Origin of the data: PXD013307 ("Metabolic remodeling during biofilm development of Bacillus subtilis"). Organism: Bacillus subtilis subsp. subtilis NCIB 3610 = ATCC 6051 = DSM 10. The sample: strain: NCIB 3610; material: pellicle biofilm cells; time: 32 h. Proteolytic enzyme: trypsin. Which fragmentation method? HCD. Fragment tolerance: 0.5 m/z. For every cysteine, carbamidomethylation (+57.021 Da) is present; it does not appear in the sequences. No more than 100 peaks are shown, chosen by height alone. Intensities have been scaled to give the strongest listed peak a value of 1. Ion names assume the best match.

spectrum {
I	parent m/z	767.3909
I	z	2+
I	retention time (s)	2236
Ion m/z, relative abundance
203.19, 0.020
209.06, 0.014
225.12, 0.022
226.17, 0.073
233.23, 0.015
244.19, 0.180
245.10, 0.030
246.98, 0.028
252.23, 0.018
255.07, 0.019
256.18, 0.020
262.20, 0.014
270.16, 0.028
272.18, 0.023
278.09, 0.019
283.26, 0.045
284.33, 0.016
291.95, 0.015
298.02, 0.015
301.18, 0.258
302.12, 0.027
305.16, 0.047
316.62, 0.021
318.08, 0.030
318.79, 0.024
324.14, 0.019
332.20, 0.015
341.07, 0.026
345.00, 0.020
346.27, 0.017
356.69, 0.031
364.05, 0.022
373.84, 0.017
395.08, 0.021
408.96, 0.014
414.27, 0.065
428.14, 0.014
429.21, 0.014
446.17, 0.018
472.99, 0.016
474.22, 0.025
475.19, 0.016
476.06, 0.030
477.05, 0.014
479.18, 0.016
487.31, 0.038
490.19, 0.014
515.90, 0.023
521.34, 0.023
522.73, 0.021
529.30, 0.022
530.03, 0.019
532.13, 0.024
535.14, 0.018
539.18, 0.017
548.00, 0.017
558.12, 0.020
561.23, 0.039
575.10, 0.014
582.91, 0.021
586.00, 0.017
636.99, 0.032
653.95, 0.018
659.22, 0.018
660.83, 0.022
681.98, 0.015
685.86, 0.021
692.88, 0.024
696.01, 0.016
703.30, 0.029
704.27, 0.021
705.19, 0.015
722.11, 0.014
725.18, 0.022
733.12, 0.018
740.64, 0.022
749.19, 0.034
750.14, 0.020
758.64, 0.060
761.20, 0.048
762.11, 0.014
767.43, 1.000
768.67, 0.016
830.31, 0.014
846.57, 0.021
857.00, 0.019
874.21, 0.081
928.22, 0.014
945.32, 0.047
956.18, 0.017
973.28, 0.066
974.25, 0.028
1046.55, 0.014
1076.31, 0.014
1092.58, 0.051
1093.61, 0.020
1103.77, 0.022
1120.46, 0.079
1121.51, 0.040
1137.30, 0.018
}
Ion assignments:
m/z 244.19: y2
m/z 301.18: y3
m/z 414.27: y4
m/z 561.23: y5
m/z 830.31: y8
m/z 446.17: b3
m/z 575.10: b4
m/z 761.20: b6
m/z 874.21: b7
m/z 973.28: b8
m/z 1120.46: b9
m/z 226.17: y2-H2O
m/z 428.14: b3-H2O
m/z 429.21: b3-NH3
m/z 558.12: b4-NH3
m/z 758.64: precursor-H2O++
m/z 762.11: b6 M+1
m/z 974.25: b8 M+1
m/z 1121.51: b9 M+1
Leading candidate: RCEEEGIVFIGPK [0.99]
Mods: only the fixed ones
Theoretical neutral mass: 1532.7657 Da
Mass error: +1.0 ppm
Backbone bonds with an ion: 9 of 12
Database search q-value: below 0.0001
Organism: Bacillus subtilis
Neutral mass: 1532.767 Da